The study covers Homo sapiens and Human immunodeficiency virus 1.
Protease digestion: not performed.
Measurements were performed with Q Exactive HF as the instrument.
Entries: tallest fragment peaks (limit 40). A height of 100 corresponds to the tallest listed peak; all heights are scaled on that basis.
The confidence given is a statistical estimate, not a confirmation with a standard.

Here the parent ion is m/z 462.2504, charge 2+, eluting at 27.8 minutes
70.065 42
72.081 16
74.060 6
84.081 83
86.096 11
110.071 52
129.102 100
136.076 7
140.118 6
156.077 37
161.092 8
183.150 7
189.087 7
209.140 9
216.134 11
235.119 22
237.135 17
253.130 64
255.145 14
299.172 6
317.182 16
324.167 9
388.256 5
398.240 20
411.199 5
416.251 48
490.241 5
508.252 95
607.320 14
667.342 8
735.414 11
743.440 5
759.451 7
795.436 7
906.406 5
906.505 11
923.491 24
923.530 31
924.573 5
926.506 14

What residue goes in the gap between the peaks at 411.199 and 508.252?
Delta = 97.053; match: proline (P) (residue mass 97.053).

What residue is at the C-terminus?
H (histidine).

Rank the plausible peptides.
TSKVPSAPH
ID confidence: 99%

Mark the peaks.
- y1+, 156.08
- y2+, 253.13
- y3+, 324.17
- y4+, 411.20
- y5+, 508.25
- y6+, 607.32
- y7+, 735.41
- b2+, 189.09
- b3+, 317.18
- b4+, 416.25
- y2-H2O+, 235.12
- y5-H2O+, 490.24
- b3-H2O+, 299.17
- b4-H2O+, 398.24
- a1+, 74.06
- a2+, 161.09
- a4+, 388.26
- prec+, 923.49
- int(SK), 216.13
- immonium P, 70.07
- immonium V, 72.08
- immonium K-NH3, 84.08
- immonium H, 110.07

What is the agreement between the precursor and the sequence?
Theoretical m/z = 462.2509, thus error = -1.1 ppm.

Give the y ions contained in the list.
y1, y2, y3, y4, y5, y6 and y7.

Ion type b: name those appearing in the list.
b2, b3 and b4.

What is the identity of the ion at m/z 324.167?
mz=324.167; ion=y3+; description=the last 3 residues (APH), charge 1+